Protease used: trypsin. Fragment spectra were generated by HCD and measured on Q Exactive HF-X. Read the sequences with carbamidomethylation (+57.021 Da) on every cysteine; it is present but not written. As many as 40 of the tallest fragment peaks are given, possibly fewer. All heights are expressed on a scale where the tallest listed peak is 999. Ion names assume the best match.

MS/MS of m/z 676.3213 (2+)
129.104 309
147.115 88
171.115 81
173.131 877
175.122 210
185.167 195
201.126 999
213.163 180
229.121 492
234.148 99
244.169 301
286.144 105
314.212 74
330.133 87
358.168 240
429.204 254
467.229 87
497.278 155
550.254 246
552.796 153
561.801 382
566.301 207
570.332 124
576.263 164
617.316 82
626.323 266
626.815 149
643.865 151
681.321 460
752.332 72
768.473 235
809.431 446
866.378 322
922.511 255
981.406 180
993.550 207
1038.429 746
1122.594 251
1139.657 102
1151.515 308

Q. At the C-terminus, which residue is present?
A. K, that is, lysine.

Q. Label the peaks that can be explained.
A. 147.12 -> y1, 234.15 -> y2, 550.25 -> y6, 752.33 -> y8, 866.38 -> y10, 981.41 -> y11, 1038.43 -> y12, 1151.52 -> y13, 576.26 -> y13^2+, 201.13 -> b2, 314.21 -> b3, 129.10 -> y1-H2O, 173.13 -> a2, 171.12 -> int(IG), 286.14 -> int(IGD)

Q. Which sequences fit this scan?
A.
1. SIIGDGGAMGGSDSK, probability 99%

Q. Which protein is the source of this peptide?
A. Proline--tRNA ligase (proS, A0AAW9JR97, Carnobacterium maltaromaticum), residues 194 to 208.

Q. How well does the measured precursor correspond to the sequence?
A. Error +14.4 ppm vs. calculated m/z 676.3115.

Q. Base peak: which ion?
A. Identity of m/z 201.126: b2 - the first 2 residues (SI), charge 1+.

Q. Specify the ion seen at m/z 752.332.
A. mz=752.332; ion=y8; description=the last 8 residues (AMGGSDSK), charge 1+